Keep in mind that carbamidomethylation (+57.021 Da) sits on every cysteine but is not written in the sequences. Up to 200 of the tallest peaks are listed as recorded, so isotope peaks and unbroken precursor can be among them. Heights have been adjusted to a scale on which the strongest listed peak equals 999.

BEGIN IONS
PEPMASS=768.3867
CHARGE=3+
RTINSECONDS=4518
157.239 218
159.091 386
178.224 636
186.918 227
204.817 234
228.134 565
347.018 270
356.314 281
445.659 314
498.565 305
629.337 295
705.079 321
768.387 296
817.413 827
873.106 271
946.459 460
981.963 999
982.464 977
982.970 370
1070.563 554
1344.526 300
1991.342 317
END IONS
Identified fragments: y6 817.413; y7 +E 946.459; y15 2+ 981.963; b2 +LN 228.134; b9 1070.563; parent 3+ 768.387; W immonium 159.091; y15 2+ M+1 982.464; y15 2+ M+2 982.970
Best match: LNLPFRDVDWTEWDDLLR
Est. probability: 0.90
Calculated monoisotopic mass: 2302.1382 Da
Precursor mass error: +0.0 ppm
Intensity explained: 58%
Backbone bonds with an ion: 5 of 17
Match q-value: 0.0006
Species: Mycolicibacterium smegmatis
Measured neutral mass: 2302.138 Da
Order not shown by the fragments: L1-N2, P4-D9, W10-T11, W13-R18

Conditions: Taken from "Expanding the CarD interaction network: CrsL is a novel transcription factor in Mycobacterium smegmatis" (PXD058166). Derived from Mycolicibacterium smegmatis. Conditions of this sample: material: cells; genotype: ApeB-FLAG; treatment: anhydrotetracycline induction; dose: 10 ng/mL anhydrotetracycline; time: stationary phase (24 h); medium: Middlebrook 7H9 with 0.2% glycerol and 0.05% Tween 80; extract: anti-FLAG immunoprecipitation eluate. Peptides were generated by digestion with trypsin. Acquired on Orbitrap Fusion Lumos with HCD.